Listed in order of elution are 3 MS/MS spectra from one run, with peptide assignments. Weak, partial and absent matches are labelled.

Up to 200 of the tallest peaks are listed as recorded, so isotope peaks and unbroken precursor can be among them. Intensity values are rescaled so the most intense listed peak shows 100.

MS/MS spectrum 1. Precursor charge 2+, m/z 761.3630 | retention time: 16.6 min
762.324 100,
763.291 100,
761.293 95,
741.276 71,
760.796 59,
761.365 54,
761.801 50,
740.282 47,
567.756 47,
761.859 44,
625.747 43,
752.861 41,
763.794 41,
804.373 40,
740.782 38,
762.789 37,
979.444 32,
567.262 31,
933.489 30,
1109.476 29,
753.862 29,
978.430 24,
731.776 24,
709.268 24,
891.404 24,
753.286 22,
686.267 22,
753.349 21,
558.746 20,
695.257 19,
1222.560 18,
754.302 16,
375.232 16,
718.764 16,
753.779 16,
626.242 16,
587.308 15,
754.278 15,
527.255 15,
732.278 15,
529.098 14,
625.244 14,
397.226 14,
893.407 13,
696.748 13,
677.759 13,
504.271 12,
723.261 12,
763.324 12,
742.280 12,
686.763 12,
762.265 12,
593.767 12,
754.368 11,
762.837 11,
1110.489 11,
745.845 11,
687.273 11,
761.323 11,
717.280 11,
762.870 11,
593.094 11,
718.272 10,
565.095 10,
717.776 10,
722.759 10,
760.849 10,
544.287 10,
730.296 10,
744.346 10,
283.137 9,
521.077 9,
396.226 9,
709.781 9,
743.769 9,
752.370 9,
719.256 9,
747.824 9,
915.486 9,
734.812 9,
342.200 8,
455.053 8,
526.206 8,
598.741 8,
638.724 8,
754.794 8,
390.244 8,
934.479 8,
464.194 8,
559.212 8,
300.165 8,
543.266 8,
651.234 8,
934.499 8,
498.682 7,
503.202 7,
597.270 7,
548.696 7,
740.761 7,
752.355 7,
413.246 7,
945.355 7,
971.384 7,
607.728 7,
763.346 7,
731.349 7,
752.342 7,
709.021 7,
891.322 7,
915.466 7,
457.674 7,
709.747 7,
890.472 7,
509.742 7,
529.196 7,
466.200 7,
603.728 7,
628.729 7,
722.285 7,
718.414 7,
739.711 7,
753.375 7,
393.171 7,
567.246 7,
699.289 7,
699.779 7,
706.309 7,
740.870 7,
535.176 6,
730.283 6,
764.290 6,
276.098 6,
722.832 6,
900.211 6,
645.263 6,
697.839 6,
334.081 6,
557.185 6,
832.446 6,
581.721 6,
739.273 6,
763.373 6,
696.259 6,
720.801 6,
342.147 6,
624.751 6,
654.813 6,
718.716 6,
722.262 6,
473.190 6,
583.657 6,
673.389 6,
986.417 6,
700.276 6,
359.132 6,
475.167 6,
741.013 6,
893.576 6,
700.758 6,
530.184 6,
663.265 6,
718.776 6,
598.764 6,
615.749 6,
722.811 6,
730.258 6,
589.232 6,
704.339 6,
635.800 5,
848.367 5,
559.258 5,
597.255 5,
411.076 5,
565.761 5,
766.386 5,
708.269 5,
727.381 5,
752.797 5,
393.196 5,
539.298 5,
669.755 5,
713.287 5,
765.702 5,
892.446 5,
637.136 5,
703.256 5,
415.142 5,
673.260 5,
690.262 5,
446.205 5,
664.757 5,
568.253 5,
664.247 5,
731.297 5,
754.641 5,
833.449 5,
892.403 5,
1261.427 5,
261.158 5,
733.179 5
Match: QK(+43.01)LMSSGNEESLR
Match confidence: 0.55
Also possible: (+43.01)-QKLMSSGNEESLR - 0.30
These differ only in where the modification sits.
Ions assigned, assuming the first: 375.23 y3 | 504.27 y4 | 804.37 y7 | 891.40 y8 | 446.21 y8 2+ | 978.43 y9 | 1109.48 y10 | 1222.56 y11 | 300.17 b2 | 413.25 b3 | 544.29 b4 | 283.14 b2-NH3 | 396.23 b3-NH3 | 527.26 b4-NH3 | 752.37 p-H2O 2+ | 752.86 p-NH3 2+ | 761.37 p 2+ | 761.86 p 2+ M+1 | 892.40 y8 M+1 | 1110.49 y10 M+1

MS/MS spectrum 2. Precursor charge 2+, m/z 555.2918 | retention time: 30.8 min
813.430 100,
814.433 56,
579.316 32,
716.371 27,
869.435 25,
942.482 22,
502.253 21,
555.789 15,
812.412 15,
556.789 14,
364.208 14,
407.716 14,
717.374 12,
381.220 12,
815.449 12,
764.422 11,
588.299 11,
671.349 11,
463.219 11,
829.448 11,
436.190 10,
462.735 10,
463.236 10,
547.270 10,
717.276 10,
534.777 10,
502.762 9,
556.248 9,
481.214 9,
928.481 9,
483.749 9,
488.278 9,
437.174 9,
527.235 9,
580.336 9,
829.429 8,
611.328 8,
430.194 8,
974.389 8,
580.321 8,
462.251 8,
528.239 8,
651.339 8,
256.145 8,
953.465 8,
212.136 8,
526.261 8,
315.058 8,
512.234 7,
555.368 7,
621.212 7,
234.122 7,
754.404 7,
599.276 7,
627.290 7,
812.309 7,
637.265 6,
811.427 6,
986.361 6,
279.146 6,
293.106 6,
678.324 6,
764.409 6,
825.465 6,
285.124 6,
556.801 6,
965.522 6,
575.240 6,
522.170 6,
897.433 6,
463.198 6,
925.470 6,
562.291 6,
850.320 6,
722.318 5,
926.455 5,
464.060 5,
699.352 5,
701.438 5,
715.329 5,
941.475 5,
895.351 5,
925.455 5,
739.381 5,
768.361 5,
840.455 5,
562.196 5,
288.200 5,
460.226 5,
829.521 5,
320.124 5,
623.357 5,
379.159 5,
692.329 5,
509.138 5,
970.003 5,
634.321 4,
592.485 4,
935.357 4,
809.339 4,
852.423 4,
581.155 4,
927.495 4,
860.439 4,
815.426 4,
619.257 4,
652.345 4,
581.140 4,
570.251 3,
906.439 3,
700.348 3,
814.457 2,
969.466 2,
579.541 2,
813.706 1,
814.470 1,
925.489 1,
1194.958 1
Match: APQPHYQLR
Match confidence: 0.95
Calculated monoisotopic mass: 1108.5778 Da | Precursor error: -7.9 ppm | Matched intensity: 27% | Backbone bonds with an ion: 4 of 8
Ions assigned: 288.20 y2 | 579.32 y4 | 716.37 y5 | 813.43 y6 | 562.29 y4-NH3 | 699.35 y5-NH3 | 462.74 y7-NH3 2+ | 279.15 b3-H2O | 463.24 y7-NH3 2+ M+1 | 580.32 y4 M+1 | 717.37 y5 M+1 | 814.43 y6 M+1

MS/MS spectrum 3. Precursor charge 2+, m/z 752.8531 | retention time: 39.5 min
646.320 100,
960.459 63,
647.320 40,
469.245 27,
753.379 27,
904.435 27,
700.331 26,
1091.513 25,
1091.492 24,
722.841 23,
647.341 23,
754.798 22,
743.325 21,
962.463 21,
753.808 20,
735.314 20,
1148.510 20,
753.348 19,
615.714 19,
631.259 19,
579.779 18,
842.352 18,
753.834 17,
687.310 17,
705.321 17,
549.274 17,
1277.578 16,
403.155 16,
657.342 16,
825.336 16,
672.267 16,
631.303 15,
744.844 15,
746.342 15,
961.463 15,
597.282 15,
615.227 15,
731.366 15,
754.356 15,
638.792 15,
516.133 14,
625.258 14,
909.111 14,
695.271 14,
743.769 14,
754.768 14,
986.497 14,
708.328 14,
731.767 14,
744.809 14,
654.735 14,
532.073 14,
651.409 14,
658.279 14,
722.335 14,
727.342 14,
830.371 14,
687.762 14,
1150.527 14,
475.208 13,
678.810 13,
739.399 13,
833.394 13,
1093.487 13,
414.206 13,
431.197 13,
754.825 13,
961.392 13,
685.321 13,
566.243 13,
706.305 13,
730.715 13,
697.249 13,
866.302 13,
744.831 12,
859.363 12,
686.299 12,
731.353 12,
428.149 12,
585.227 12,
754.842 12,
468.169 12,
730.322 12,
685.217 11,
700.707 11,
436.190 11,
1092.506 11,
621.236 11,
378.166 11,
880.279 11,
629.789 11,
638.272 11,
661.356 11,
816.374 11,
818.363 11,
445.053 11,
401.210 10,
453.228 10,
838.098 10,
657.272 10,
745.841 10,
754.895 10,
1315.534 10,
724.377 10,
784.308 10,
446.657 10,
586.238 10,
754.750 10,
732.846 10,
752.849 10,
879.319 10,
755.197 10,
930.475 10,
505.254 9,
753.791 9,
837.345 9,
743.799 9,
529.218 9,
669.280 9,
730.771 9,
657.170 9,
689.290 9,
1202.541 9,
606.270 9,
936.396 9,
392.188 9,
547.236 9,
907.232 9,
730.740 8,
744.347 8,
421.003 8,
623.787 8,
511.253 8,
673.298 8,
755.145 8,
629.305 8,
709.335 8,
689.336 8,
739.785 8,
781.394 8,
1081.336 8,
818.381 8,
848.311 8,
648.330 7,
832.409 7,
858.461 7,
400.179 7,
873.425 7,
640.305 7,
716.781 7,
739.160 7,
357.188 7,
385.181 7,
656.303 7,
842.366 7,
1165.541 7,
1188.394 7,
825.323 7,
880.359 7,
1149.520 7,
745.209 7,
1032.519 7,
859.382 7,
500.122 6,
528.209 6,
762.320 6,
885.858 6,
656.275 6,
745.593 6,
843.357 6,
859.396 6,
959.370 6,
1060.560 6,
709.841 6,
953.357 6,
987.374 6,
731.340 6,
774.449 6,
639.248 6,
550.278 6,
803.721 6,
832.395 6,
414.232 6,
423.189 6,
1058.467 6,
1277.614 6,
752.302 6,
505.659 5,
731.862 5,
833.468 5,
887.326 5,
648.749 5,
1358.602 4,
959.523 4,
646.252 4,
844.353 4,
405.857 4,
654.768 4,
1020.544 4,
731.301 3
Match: GK(+43.01)QGMGAWPTWSR
Match confidence: 0.85
Calculated monoisotopic mass: 1503.7041 Da | Precursor error: -8.3 ppm | Matched intensity: 19% | Backbone bonds with an ion: 7 of 12
Ions assigned: 549.27 y4 | 646.32 y5 | 832.41 y6 | 960.46 y8 | 1091.49 y9 | 1148.51 y10 | 638.79 y11 2+ | 357.19 b3 | 414.21 b4 | 673.30 b7 | 859.38 b8 | 431.20 y3-NH3 | 629.31 y5-NH3 | 566.24 y10-NH3 2+ | 629.79 y11-H2O 2+ | 656.28 b7-NH3 | 842.35 b8-NH3 | 744.35 p-NH3 2+ | 752.85 p 2+ | 550.28 y4 M+1 | 647.32 y5 M+1 | 843.36 b8-NH3 M+1 | 844.35 b8-NH3 M+2 | 961.46 y8 M+1 | 1149.52 y10 M+1

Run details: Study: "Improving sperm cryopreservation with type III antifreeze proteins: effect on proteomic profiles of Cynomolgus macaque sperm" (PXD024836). Sample details: organism: Macaca fascicularis; material: sperm. Protein digestion was performed with trypsin. Run on timsTOF Pro.